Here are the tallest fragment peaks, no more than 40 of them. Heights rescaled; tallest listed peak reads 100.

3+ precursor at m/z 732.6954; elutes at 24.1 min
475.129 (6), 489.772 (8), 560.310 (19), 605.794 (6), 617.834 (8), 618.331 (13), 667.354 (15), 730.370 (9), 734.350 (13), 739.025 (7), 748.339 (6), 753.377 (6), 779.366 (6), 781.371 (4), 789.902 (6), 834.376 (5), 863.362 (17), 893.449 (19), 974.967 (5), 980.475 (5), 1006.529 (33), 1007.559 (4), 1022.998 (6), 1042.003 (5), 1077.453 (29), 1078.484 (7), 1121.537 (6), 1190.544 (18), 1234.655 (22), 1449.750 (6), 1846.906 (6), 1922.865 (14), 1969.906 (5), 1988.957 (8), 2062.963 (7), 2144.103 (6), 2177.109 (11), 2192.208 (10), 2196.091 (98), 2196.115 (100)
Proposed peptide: VKLDH[Carbamidomethyl]DGAILDVDEDDIEK
Conf.: 10%
Also possible: [Carbamidomethyl]-VKLDHDGAILDVDEDDIEK (prob. 10%); VK[Carbamidomethyl]LDHDGAILDVDEDDIEK (prob. 5%)
The doubt is over which residue is modified.
What each peak is, assuming the first: 748.339 (y6+), 863.362 (y7+), 1077.453 (y9+), 1190.544 (y10+), 893.449 (b8+), 1006.529 (b9+), 560.310 (b10++), 1234.655 (b11+), 617.834 (b11++), 667.354 (b12++), 475.129 (internal DEDD)

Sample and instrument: Species: Mus musculus. The sample: material: bone marrow myeloma cells; treatment: immunoprecipitation with anti-YBX1 antibody; extract: YBX1 immunoprecipitate, in-gel trypsin digest. Digested with trypsin. The mass spectrometer used was Q Exactive HF, with CID as the fragmentation method.